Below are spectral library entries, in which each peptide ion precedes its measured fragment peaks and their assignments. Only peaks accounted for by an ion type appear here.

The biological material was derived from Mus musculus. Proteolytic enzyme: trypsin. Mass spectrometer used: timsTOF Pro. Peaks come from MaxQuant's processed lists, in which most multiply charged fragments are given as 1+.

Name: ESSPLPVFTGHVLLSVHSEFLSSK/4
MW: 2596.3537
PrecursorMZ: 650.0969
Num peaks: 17
383.154 108 b4-H2O
467.733 47 y8^2
581.329 65 y5
639.320 36 int(PVFTGH)
797.405 146 y7
820.445 96 y15^2
934.458 99 y8
1120.560 55 y10
1445.796 77 y13
1740.924 104 y16
1870.975 53 y17-NH3
1887.995 564 b18
1987.061 69 y18
2066.098 54 y19-H2O
2084.116 999 y19
2197.198 145 y20
2294.265 57 y21
Probability: 99%

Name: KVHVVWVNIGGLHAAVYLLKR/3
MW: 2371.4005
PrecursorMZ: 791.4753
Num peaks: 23
365.227 28 b3
436.302 14 a4
464.296 48 b4
692.441 22 y5
720.414 14 b13^2
848.515 28 b7
862.550 36 y7
933.584 53 y8
1070.641 64 y9
1073.126 12 y19^2
1073.622 21 y19^2 iso1
1240.754 14 y11
1297.768 29 y12
1510.855 45 b14
1524.899 24 y14
1623.967 42 y15
1680.962 15 b16
1810.042 118 y16
1909.115 152 y17
2008.178 94 y18
2145.241 204 y19
2244.302 41 y20
2372.400 999 precursor
Probability: 99%

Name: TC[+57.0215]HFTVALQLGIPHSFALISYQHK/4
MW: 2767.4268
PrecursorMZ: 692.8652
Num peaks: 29
284.170 64 y2
399.144 80 b3
540.255 108 int(PHSFA)
546.211 98 b4
629.249 114 b5-H2O
647.257 221 b5
653.339 70 int(PHSFAL)
728.316 161 b6-H2O
789.374 59 a7
799.353 108 b7-H2O
817.364 745 b7
902.454 59 a8
930.449 308 b8
959.527 106 y8
1058.506 230 b9
1106.594 52 y9
1193.626 93 y10
1330.691 122 y11
1409.725 208 y12-H2O
1427.739 999 y12
1540.821 63 y13
1597.846 479 y14
1710.928 436 y15
1820.960 106 y16-H2O
1838.988 166 y16
1880.944 111 b17
1952.070 83 y17
1994.035 48 b18
2023.105 44 y18
Probability: 99%

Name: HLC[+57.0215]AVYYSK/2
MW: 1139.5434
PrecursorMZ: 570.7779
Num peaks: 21
223.154 109 a2
234.145 46 y2
241.609 23 b4^2
251.149 33 b2
331.142 55 int(C[+57.0215]AV)
334.175 18 int(AVY)
397.206 97 y3
411.183 45 b3
454.223 20 a4
482.218 139 b4
494.206 31 int(C[+57.0215]AVY)
560.270 94 y4
581.287 316 b5
716.359 115 a6
730.381 110 y6
744.348 339 b6
890.407 364 y7
907.423 36 b7
994.439 45 b8
1003.488 98 y8
1140.551 999 precursor
Probability: 99%